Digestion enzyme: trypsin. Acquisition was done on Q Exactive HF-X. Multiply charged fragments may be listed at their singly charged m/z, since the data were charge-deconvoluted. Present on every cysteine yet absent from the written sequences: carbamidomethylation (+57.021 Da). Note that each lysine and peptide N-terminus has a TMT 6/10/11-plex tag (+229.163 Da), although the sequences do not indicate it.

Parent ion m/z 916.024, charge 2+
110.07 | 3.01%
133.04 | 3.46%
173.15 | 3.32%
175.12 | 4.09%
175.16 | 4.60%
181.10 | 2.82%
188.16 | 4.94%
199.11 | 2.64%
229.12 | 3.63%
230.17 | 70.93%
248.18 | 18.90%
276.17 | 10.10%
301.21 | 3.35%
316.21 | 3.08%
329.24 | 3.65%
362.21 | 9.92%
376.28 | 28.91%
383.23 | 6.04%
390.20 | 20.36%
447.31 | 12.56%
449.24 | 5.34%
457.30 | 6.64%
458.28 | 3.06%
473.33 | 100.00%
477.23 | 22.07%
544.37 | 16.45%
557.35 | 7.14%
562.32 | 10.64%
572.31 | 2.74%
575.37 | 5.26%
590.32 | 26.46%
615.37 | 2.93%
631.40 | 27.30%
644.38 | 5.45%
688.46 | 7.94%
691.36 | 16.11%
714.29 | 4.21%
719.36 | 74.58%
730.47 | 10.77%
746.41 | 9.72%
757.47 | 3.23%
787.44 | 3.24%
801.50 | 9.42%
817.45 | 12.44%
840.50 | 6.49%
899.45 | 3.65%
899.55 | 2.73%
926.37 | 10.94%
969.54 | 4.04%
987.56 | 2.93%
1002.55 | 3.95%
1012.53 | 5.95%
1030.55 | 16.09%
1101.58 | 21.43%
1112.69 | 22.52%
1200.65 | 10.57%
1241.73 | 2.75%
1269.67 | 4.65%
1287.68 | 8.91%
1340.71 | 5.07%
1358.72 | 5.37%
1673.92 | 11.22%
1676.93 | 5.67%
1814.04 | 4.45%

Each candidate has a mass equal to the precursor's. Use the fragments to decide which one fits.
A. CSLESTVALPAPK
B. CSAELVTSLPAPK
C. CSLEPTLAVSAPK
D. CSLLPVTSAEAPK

C, CSLEPTLAVSAPK. Matched b and y ions per candidate: 11 for A, 7 for B, 17 for C and 9 for D.

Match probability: 0.99
Assignments: y1 = 376.28, y2 = 473.33, y3 = 544.37, y4 = 631.40, y5 = 730.47, y6 = 801.50, y9 = 1112.69, y10 = 1241.73, b1 = 390.20, b2 = 477.23, b3 = 590.32, b4 = 719.36, b7 = 1030.55, b8 = 1101.58, b9 = 1200.65, b10 = 1287.68, b11 = 1358.72, b3-H2O = 572.31, b6-H2O = 899.45, b7-H2O = 1012.53, b10-H2O = 1269.67, b11-H2O = 1340.71, a1 = 362.21, a2 = 449.24, a3 = 562.32, a4 = 691.36, a7 = 1002.55, int PT-H2O = 181.10, int PT = 199.11, int PTLA = 383.23, Imm-C(cam) = 133.04, tag ion = 230.17